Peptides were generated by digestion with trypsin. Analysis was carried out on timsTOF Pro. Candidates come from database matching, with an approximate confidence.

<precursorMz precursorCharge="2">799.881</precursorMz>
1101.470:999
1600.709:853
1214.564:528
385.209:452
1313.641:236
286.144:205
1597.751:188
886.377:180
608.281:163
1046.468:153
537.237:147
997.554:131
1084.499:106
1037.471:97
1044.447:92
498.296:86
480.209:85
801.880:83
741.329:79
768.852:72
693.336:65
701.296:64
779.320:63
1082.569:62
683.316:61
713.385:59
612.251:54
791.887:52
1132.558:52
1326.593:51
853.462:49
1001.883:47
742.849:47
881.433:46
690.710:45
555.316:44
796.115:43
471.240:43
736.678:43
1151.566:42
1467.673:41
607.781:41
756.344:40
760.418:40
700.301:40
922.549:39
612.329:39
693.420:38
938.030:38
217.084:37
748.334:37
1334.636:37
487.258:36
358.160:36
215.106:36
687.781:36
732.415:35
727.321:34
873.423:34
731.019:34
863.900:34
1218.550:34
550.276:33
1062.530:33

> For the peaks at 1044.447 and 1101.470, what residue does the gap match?
The gap comes to 57.023. The residue that fits is glycine (G), residue mass 57.021.

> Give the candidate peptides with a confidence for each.
DVAVIGGTWYGGEM(ox)K
ID confidence: firm, 99%
Also possible: none found

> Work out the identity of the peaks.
[(480.209, "y4"), (537.237, "y5"), (700.301, "y6"), (886.377, "y7"), (1044.447, "y9"), (1101.470, "y10"), (1214.564, "y11"), (607.781, "y11^2+"), (1313.641, "y12"), (215.106, "b2"), (286.144, "b3"), (385.209, "b4"), (498.296, "b5"), (555.316, "b6"), (612.329, "b7"), (713.385, "b8"), (1062.530, "b10"), (1037.471, "y10-CH4SO")]